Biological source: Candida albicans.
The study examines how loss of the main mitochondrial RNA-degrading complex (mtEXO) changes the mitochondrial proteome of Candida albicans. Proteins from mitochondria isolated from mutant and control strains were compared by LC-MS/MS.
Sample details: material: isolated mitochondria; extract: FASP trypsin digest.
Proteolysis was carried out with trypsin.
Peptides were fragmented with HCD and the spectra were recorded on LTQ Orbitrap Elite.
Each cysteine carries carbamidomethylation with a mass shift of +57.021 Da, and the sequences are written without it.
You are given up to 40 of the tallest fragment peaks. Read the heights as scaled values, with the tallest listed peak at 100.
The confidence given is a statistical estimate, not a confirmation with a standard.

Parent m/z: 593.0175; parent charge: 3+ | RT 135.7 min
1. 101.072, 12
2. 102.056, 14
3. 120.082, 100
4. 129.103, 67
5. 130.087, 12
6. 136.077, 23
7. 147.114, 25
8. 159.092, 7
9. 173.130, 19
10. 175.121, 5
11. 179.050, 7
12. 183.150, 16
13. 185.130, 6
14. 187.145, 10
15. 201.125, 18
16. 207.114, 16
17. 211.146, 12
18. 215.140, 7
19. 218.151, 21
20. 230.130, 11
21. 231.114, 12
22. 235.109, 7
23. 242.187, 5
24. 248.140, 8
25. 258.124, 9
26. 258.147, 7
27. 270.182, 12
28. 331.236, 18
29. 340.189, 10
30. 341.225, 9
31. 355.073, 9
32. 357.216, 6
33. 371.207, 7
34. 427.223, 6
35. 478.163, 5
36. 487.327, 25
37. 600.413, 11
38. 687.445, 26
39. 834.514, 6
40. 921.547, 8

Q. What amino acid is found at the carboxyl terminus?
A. It is lysine (K).

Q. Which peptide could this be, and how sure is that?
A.
1. QFLKPLESFSLGVLAK, 99%

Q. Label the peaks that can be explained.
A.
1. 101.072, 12 [a1]
2. 102.056, 14 [Imm-E]
3. 120.082, 100 [Imm-F]
4. 129.103, 67 [y1-H2O]
5. 130.087, 12 [y1-NH3]
6. 136.077, 23 [n/a]
7. 147.114, 25 [y1]
8. 159.092, 7 [n/a]
9. 173.130, 19 [n/a]
10. 175.121, 5 [n/a]
11. 179.050, 7 [n/a]
12. 183.150, 16 [int. PL-CO]
13. 185.130, 6 [int. LA]
14. 187.145, 10 [n/a]
15. 201.125, 18 [y2-NH3]
16. 207.114, 16 [int. SF-CO]
17. 211.146, 12 [int. PL]
18. 215.140, 7 [n/a]
19. 218.151, 21 [y2]
20. 230.130, 11 [n/a]
21. 231.114, 12 [n/a]
22. 235.109, 7 [int. SF]
23. 242.187, 5 [int. LK]
24. 248.140, 8 [a2]
25. 258.124, 9 [b2-H2O]
26. 258.147, 7 [int. SLG]
27. 270.182, 12 [int. LGV]
28. 331.236, 18 [y3]
29. 340.189, 10 [int. PLE]
30. 341.225, 9 [n/a]
31. 355.073, 9 [n/a]
32. 357.216, 6 [int. SLGV]
33. 371.207, 7 [b3-H2O]
34. 427.223, 6 [int. PLES]
35. 478.163, 5 [n/a]
36. 487.327, 25 [y5]
37. 600.413, 11 [y6]
38. 687.445, 26 [y7]
39. 834.514, 6 [y8]
40. 921.547, 8 [y9]